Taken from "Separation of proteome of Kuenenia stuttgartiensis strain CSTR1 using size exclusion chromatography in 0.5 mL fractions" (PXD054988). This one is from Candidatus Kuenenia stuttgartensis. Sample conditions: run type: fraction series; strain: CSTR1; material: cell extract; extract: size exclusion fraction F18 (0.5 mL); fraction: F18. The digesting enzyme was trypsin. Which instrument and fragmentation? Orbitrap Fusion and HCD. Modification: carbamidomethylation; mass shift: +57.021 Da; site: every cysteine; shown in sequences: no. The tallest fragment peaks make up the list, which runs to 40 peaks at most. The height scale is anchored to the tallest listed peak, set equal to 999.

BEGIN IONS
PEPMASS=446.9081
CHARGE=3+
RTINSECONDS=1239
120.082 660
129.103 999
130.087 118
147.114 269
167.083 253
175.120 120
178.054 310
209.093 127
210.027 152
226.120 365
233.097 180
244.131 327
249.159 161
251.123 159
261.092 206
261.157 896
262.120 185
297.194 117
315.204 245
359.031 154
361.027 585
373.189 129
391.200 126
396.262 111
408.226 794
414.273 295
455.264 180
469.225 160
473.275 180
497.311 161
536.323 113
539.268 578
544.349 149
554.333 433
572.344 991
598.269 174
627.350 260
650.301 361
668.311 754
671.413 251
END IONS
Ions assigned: 147.114: y1 | 261.157: y2 | 408.226: y3 | 539.268: y4 | 668.311: y5 | 315.204: b3 | 414.273: b4 | 572.344: b6 | 671.413: b7 | 129.103: y1-H2O | 130.087: y1-NH3 | 244.131: y2-NH3 | 391.200: y3-NH3 | 650.301: y5-H2O | 297.194: b3-H2O | 396.262: b4-H2O | 497.311: b5-H2O | 249.159: b5-H2O++ | 554.333: b6-H2O | 544.349: a6 | 233.097: internal-EM-CO | 261.092: internal-EM | 262.120: internal-FN | 120.082: imm(F)
Assignment: KSVVTGVEMFNK (99%)
PTMs: none; Molecular formula: C59H99N15O18S; Monoisotopic mass: 1337.7013 Da; Precursor error: +0.9 ppm; Intensity explained: 73%; Measured neutral mass: 1337.702 Da; Order taken from the database: K1-V3, T5-G6